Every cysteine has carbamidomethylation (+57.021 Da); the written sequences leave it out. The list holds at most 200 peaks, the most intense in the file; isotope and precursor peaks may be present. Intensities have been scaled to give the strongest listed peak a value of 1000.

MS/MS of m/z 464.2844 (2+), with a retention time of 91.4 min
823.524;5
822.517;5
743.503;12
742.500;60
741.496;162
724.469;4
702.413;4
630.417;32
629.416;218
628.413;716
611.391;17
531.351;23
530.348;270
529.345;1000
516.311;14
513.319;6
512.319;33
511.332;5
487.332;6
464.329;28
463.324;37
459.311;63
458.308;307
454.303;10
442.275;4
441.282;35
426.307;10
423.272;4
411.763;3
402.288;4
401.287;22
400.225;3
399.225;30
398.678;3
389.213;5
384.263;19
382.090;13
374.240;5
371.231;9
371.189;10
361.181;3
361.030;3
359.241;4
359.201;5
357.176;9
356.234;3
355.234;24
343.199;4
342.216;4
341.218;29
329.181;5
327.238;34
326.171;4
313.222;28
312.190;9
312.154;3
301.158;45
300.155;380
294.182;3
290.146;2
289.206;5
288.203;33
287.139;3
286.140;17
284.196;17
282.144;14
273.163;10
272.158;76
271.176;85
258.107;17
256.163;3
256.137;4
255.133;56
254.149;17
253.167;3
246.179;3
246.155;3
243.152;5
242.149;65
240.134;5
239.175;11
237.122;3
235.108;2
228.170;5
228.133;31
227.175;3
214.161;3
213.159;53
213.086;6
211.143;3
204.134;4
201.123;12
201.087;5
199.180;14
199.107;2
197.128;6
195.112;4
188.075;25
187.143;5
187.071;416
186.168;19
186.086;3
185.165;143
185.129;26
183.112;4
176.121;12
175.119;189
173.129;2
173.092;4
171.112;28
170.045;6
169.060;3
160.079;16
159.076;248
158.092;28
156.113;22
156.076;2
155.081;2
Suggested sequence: DALVAGLIR - near certain, 99%
Modifications: none | Chemical formula: C41H74N12O12 | Theoretical neutral mass: 926.5549 Da | Precursor mass error: -0.7 ppm | Share of listed intensity explained: 91% | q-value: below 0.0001 | Organism: Ruegeria pomeroyi | Measured neutral mass: 926.554 Da | Order not fixed by the main ion series: D1-A2
Assigned peaks: 175.119 = y1, 288.203 = y2, 401.287 = y3, 458.308 = y4, 529.345 = y5, 628.413 = y6, 741.496 = y7, 187.071 = b2, 300.155 = b3, 399.225 = b4, 158.092 = y1-NH3, 271.176 = y2-NH3, 384.263 = y3-NH3, 441.282 = y4-NH3, 512.319 = y5-NH3, 611.391 = y6-NH3, 724.469 = y7-NH3, 169.060 = b2-H2O, 282.144 = b3-H2O, 159.076 = a2, 272.158 = a3, 371.231 = a4, 171.112 = internal VA, 185.129 = internal AL, 185.165 = internal LV-CO, 199.180 = internal LI-CO, 213.159 = internal LV, 227.175 = internal LI, 228.133 = internal VAG, 242.149 = internal AGL, 284.196 = internal ALV, 341.218 = internal LVAG, 355.234 = internal ALVA, 160.079 = a2 isotope, 176.121 = y1 isotope, 186.168 = internal LV-CO isotope, 188.075 = b2 isotope, 214.161 = internal LV isotope, 243.152 = internal AGL isotope, 273.163 = a3 isotope, 289.206 = y2 isotope, 301.158 = b3 isotope, 356.234 = internal ALVA isotope, 400.225 = b4 isotope, 402.288 = y3 isotope, 459.311 = y4 isotope, 513.319 = y5-NH3 isotope, 530.348 = y5 isotope, 531.351 = y5 2nd isotope, 629.416 = y6 isotope, 630.417 = y6 2nd isotope, 742.500 = y7 isotope, 743.503 = y7 2nd isotope

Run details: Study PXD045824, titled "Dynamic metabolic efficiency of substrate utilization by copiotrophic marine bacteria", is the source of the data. Species listed for the study: Alteromonas macleodii and Ruegeria pomeroyi DSS-3. Protein extracts, tryptic digest; trap and C18 Reprosil-Gold nanoLC column, 190 min formic acid/acetonitrile gradient; Orbitrap Fusion, orbitrap MS1 at 240000 resolution, data-dependent ion-trap MS/MS, label-free. Experimental condition: strain: DSS-3; material: cells; medium: acetate. Protease for the digest: trypsin. MS used: Orbitrap Fusion.